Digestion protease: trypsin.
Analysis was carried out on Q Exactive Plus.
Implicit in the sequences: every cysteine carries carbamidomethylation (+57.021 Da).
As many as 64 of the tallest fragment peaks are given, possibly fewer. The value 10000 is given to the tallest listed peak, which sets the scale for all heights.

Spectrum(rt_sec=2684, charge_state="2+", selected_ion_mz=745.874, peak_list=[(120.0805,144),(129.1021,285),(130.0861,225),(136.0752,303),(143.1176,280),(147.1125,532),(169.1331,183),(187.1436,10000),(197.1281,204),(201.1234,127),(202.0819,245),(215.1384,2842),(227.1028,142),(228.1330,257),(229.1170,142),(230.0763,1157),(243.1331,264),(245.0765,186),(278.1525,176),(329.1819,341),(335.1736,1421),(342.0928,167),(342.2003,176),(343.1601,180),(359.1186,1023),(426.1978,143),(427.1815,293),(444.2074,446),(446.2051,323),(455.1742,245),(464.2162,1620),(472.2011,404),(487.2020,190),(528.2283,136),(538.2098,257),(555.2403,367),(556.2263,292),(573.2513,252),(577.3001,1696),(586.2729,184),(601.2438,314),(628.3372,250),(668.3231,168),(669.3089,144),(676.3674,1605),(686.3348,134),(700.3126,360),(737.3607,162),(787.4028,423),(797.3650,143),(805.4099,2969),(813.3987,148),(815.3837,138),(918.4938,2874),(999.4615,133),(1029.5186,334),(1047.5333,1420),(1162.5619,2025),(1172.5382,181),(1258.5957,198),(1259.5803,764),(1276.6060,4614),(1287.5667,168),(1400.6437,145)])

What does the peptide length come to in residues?
Residue count: 13.

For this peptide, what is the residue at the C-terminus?
Lysine, K.

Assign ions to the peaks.
y1 +K 147.1125, y2 +M 278.1525, y3 +G 335.1736, y4 +E 464.2162, y5 +I 577.3001, y6 +V 676.3674, y7 +E 805.4099, y8 +L 918.4938, y9 +E 1047.5333, y10 +D 1162.5619, y11 +N 1276.6060, b2 +TL 215.1384, b3 +N 329.1819, b4 +D 444.2074, b5 +E 573.2513, b6 +L 686.3348, b7 +E 815.3837, y1-H2O 129.1021, y1-NH3 130.0861, y4-H2O 446.2051, y7-H2O 787.4028, y9-H2O 1029.5186, y11-H2O 1258.5957, y11-NH3 1259.5803, b2-H2O 197.1281, b4-H2O 426.1978, b4-NH3 427.1815, b5-H2O 555.2403, b5-NH3 556.2263, b6-H2O 668.3231, b6-NH3 669.3089, b7-H2O 797.3650, a2 187.1436, precursor-NH3^2 737.3607, internal EV-CO 201.1234, internal ND-CO 202.0819, internal LN 228.1330, internal EV 229.1170, internal ND 230.0763, internal EL 243.1331, internal DE 245.0765, internal LEV 342.2003, internal LND 343.1601, internal NDE 359.1186, internal LNDE 472.2011, internal DELE 487.2020

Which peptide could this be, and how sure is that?
TLNDELEVIEGMK
Posterior probability: 99%
Could also be: -

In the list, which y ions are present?
y1, y2, y3, y4, y5, y6, y7, y8, y9, y10 and y11.

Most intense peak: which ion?
That's a2 at m/z 187.1436, in other words the first 2 residues (TL), charge 1+, minus CO.